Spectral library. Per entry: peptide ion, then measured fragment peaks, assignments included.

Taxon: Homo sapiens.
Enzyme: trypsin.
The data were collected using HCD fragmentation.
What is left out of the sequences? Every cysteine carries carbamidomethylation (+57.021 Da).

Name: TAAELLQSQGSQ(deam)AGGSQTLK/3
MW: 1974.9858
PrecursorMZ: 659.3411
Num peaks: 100
145.097 122 a2
147.113 71 y1
158.092 25
173.092 209 b2
173.128 46
175.119 141
198.087 29 int QS-H2O
198.124 83
199.071 57 int SQ(deam)-H2O
199.107 28
200.139 28
201.087 77 int AE
201.123 50
213.159 46
216.097 81 int QS
217.081 27 int SQ(deam)
226.118 323 b3-H2O
230.113 47 int QT
242.149 23 int LQ
244.129 110 b3
256.092 51
273.119 25 int SQG
283.140 57
286.103 25
300.172 24
309.154 71
314.171 95 int AEL
327.128 26
327.165 273
355.159 73 b4-H2O
361.244 57 y3
373.171 140 b4
373.215 27
384.150 28
396.223 57
412.255 48
422.240 111
439.719 75
440.254 111
441.244 55
458.258 29 a5
460.252 58
461.248 25
468.244 76 b5-H2O
471.183 24
486.256 137 b5
547.283 115
562.128 40
562.217 56
576.332 56 y5
581.330 98 b6-H2O
599.251 27
599.339 121 b6
601.813 24
602.649 76
607.323 54
613.369 119
624.320 56
624.977 26
625.308 59 y13 2+
633.357 147 y6
641.819 25
642.332 29
648.332 205
650.338 114
651.326 105
651.819 75
668.299 73
680.820 41 y14-NH3 2+
690.377 619 y7
710.401 187
727.392 59 b7
743.405 50 y8-H2O
758.416 126
761.414 530 y8
769.899 23
781.387 28
801.399 25
803.439 26
827.422 28
858.431 49 y17-NH3 2+
872.448 66 y9-H2O
878.435 999
882.404 25
890.460 146 y9
975.538 28
977.488 98 y10
991.522 159
997.500 58
998.470 26
999.505 64 b10
1011.428 94
1016.495 51 y11-H2O
1034.507 292 y11
1092.567 515
1110.510 62
1111.532 25
1203.599 23
1220.620 65
1249.602 94 y13
Conf.: probable, 90%